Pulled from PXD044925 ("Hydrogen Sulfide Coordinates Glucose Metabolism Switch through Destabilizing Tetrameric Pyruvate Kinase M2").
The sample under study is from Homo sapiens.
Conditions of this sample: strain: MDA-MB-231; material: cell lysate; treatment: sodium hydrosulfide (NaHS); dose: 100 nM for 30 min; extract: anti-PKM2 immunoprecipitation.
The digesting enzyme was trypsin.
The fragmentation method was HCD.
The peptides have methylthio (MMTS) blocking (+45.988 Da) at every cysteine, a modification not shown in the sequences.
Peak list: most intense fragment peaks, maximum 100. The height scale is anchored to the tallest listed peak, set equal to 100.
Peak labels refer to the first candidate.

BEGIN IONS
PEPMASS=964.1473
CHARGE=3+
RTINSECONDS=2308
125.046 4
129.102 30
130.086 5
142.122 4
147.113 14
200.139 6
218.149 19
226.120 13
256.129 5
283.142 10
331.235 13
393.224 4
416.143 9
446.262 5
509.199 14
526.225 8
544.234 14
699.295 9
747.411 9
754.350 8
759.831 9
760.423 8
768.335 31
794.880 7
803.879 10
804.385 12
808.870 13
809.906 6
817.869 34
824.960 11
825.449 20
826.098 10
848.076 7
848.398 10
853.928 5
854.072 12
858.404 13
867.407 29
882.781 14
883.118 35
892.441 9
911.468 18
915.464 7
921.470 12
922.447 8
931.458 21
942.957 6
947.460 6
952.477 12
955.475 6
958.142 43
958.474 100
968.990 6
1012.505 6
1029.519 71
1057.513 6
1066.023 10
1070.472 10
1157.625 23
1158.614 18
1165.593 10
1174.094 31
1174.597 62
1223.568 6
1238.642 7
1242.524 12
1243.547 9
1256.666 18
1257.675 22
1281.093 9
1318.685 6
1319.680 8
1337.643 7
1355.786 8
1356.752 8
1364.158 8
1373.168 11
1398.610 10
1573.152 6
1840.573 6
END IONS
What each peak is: 147.113: y1 +K | 218.149: y2 +A | 331.235: y3 +I | 446.262: y4 +D | 760.423: y7 +TVN | 1029.519: y10 +PGD | 1157.625: y11 +K | 1256.666: y12 +V | 824.960: y16^2+ | 1174.094: y23^2+ | 416.143: b4 | 544.234: b5 +K | 1070.472: b10 | 1242.524: b12 +GN[Deamidated] | 1398.610: b14 +GV | 768.335: b15^2+ +H | 817.869: b16^2+ +V | 867.407: b17^2+ +V | 931.458: b18^2+ +K | 1066.023: b21^2+ +PGD | 129.102: y1-H2O | 130.086: y1-NH3 | 200.139: y2-H2O | 858.404: y8-NH3 | 1012.505: y10-NH3 | 1165.593: y23-NH3^2+ | 526.225: b5-H2O | 759.831: b15-NH3^2+ | 808.870: b16-H2O^2+ | 922.447: b18-H2O^2+ | 1057.513: b21-NH3^2+ | 1364.158: b27-NH3^2+ | 958.142: prec-H2O^3+ | 958.474: prec-NH3^3+ | 393.224: internal GVHV | 1174.597: y23^2+ isotope | 1257.675: y12 isotope
ID: EDGNKPGKEDGN[Deamidated]GVHVVKPGDTVNDIAK
P(correct): 95%
Alternatives: nothing close
PTMs: deamidation on N12; Precursor mass error: +3.3 ppm; Share of listed intensity explained: 64%; Bonds covered: 14 of 27; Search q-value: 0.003; Protein's organism: Staphylococcus aureus; Neutral mass: 2889.420 Da; Order not shown by the fragments: E1-N4, P6-D10, G11-N12, G13-V14, P19-D21, T22-N24